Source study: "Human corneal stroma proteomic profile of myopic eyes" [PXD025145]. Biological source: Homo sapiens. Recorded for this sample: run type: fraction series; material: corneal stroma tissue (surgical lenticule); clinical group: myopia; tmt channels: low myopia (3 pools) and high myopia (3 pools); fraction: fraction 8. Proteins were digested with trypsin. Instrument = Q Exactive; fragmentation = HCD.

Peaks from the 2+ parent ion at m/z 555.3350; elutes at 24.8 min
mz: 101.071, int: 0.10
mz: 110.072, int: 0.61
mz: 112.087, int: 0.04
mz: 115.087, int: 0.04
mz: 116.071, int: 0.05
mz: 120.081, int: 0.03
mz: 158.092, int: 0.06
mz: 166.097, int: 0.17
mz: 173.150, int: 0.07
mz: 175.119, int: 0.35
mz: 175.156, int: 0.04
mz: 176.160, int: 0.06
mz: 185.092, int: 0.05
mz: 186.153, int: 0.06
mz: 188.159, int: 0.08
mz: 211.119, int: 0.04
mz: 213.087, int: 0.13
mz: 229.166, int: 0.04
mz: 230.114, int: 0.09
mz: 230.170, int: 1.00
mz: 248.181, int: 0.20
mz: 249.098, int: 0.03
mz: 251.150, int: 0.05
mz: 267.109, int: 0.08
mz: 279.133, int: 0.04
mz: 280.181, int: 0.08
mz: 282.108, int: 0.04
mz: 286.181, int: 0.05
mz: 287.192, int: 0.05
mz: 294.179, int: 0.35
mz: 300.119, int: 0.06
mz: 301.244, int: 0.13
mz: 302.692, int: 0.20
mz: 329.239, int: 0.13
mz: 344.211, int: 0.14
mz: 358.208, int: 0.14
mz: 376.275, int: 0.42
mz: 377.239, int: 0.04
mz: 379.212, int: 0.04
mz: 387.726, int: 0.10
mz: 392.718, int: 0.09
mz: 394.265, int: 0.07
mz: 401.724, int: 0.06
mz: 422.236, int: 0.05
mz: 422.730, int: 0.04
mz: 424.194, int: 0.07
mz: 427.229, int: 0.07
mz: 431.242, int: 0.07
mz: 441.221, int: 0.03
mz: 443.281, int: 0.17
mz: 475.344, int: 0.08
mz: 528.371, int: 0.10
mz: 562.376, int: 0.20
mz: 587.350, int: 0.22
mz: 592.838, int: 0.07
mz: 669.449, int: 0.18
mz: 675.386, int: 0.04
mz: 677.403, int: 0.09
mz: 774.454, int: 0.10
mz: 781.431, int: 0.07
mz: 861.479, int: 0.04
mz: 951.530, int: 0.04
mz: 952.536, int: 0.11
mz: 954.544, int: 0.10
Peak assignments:
H immonium: 110.072
R-NH3 immonium: 112.087
y1-NH3: 158.092
y1: 175.119
whole tag: 230.170
a1: 301.244
b1: 329.239
y3-NH3: 424.194
y3: 441.221
b2: 443.281
a3: 528.371
b4: 669.449
y6: 781.431
Matches:
1) (tmt)-VNLLHER 65%